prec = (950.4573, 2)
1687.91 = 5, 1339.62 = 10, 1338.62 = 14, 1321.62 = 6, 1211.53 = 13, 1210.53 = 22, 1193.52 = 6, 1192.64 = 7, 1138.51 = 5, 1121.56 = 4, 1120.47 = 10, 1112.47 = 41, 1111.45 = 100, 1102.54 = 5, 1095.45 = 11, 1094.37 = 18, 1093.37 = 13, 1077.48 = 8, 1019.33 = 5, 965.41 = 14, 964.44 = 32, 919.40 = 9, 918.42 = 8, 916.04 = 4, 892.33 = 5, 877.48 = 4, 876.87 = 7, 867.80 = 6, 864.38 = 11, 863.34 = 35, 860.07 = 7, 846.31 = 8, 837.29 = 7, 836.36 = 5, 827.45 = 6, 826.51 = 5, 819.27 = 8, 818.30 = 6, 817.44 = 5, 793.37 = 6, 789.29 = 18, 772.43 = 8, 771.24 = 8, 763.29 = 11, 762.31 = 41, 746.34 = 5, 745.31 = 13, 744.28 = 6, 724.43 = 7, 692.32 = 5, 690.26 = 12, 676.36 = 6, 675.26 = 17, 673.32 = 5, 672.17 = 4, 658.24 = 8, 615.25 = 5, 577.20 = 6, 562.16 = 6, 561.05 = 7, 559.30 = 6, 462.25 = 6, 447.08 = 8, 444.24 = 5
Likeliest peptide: IVDSFQVFTTSNNKGNE (high, 99%)
Modifications: none | Formula: C82H126N22O30 | Error: -0.5 ppm | Bonds covered: 9 of 16 | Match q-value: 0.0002 | Source protein: SDO1-like protein C21C3.19 (SPBC21C3.19, Q9P7K6) | Protein's organism: Schizosaccharomyces pombe | Observed mass: 1898.900 Da | Order not shown by the fragments: I1-F5, K14-E17
Peaks accounted for:
- 447.08: y4+
- 658.24: y6-NH3+
- 672.17: b6-H2O+
- 673.32: b6-NH3+
- 675.26: y6+
- 676.36: y6+ iso1
- 690.26: b6+
- 744.28: y7-H2O+
- 745.31: y7-NH3+
- 746.34: y7-NH3+ iso1
- 762.31: y7+
- 763.29: y7+ iso1
- 771.24: b7-H2O+
- 789.29: b7+
- 846.31: y8-NH3+
- 863.34: y8+
- 864.38: y8+ iso1
- 918.42: b8-H2O+
- 919.40: b8-NH3+
- 964.44: y9+
- 965.41: y9+ iso1
- 1093.37: y10-H2O+
- 1094.37: y10-NH3+
- 1095.45: y10-NH3+ iso1
- 1111.45: y10+
- 1112.47: y10+ iso1
- 1120.47: b10-H2O+
- 1138.51: b10+
- 1192.64: y11-H2O+
- 1210.53: y11+
- 1211.53: y11+ iso1
- 1338.62: y12+
- 1339.62: b12+

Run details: Organism of origin: Schizosaccharomyces pombe OY26. The sample: strain: oy26; material: whole cell lysate; extract: in-gel digest with GluC. The protein sample was treated with Glu-C for digestion. These are CID spectra acquired on LTQ Orbitrap Elite. The fragment scans are low resolution (about ±0.5 m/z).